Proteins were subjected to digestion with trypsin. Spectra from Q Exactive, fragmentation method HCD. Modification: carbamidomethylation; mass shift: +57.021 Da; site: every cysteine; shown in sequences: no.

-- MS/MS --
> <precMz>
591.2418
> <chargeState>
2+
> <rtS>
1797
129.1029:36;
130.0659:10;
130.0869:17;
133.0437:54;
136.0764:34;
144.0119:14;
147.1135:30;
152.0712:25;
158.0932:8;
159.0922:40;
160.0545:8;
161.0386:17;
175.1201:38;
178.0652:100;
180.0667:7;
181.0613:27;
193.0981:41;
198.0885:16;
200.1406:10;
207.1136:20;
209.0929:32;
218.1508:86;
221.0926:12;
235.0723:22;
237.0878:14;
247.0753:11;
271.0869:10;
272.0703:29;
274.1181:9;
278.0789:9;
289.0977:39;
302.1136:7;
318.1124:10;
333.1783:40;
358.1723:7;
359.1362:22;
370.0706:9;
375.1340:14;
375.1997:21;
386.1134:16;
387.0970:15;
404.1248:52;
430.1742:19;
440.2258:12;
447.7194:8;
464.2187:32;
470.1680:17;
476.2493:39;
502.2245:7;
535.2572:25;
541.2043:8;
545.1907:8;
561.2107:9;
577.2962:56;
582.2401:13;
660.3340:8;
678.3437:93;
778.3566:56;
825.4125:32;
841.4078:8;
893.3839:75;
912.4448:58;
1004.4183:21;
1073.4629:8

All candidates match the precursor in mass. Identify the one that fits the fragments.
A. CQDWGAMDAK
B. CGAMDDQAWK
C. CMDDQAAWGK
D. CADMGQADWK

It's A: CQDWGAMDAK.

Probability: 99%
Labelled peaks:
mz,ion
147.1135,y1
218.1508,y2
333.1783,y3
464.2187,y4
535.2572,y5
778.3566,y7
893.3839,y8
289.0977,b2
404.1248,b3
129.1029,y1-H2O
130.0869,y1-NH3
200.1406,y2-H2O
1004.4183,y9-NH3
502.2245,y9-H2O++
271.0869,b2-H2O
272.0703,b2-NH3
386.1134,b3-H2O
387.0970,b3-NH3
133.0437,a1
582.2401,parent-H2O++
318.1124,internal AMD
359.1362,internal DWG
375.1340,internal GAMD
430.1742,internal QDW
159.0922,immonium W